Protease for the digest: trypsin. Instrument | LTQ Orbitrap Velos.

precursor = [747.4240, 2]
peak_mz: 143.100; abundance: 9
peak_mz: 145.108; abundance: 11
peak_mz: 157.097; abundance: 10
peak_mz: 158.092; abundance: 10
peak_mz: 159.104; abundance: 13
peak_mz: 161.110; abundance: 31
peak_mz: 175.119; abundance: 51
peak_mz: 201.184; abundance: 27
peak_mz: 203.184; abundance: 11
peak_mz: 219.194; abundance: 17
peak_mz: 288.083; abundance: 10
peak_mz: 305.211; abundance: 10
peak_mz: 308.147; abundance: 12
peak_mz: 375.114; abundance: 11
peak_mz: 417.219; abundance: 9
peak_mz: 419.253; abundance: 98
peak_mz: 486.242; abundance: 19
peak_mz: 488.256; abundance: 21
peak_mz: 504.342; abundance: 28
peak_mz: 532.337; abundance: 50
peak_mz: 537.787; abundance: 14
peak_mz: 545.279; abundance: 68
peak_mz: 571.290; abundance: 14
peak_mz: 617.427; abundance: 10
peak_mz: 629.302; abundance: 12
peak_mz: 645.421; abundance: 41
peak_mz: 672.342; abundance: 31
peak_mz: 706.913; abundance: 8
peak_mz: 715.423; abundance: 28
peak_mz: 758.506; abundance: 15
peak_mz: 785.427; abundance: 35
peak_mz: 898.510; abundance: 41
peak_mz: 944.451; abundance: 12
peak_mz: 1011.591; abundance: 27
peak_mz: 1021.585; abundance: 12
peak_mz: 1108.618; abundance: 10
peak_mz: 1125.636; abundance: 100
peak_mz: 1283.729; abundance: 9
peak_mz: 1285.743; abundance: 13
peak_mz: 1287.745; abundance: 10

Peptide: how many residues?
Peptide length = 11 residues.

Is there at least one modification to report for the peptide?
Yes. Reportable: an iTRAQ 8-plex tag on the N-terminus and oxidation on M6.

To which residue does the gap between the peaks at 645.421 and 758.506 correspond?
The gap is 113.085, which matches leucine or isoleucine (L/I), residue mass 113.084.

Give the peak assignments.
158.09 = y1-NH3, 175.12 = y1, 305.21 = tag ion, 417.22 = y4, 419.25 = b1, 488.26 = y5, 504.34 = a2, 532.34 = b2, 571.29 = y6-CH4SO, 617.43 = a3, 645.42 = b3, 672.34 = y7-CH4SO, 715.42 = precursor-CH4SO++, 758.51 = b4, 785.43 = y8-CH4SO, 898.51 = y9-CH4SO, 1011.59 = y10-CH4SO

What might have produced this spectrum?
{"[iTRAQ8plex]-NLLITM[Oxidation]AGNAR": 0.99}

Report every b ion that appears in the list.
b1, b2, b3 and b4.

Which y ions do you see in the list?
y1, y4 and y5.